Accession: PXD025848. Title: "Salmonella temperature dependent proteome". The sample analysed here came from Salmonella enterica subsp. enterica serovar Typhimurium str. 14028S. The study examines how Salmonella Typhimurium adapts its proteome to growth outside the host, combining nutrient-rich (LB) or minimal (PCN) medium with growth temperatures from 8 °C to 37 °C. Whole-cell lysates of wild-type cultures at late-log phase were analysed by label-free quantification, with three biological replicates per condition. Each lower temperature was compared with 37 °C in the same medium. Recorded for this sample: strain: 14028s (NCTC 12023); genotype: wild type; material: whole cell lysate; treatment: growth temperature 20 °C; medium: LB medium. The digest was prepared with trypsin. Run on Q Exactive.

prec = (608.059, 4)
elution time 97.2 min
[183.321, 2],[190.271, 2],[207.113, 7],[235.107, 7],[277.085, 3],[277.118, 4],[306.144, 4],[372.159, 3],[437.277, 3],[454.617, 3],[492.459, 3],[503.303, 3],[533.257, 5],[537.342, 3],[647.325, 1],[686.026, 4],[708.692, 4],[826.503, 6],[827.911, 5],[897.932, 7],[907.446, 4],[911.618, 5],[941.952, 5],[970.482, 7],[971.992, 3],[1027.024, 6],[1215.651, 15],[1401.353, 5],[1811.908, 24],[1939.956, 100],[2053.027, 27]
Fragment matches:
m/z 207.113: internal AY-CO
m/z 235.107: internal AY
m/z 306.144: b3
m/z 533.257: y4
m/z 647.325: y17^3
m/z 708.692: y19^3
m/z 897.932: y15-NH3^2
m/z 970.482: y17^2
m/z 1027.024: y18^2
m/z 1811.908: y15
m/z 1939.956: y17
m/z 2053.027: y18
Proposed sequence: AAYALGASLGRYMENSLKEQEK [fairly high]
Modifications: none | Theoretical neutral mass: 2428.2057 Da | Backbone bonds with an ion: 5 of 21 | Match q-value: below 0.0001 | Precursor neutral mass: 2428.207 Da | Stretches of unproven order: A1-Y3, G6-A7, S8-K18, E19-K22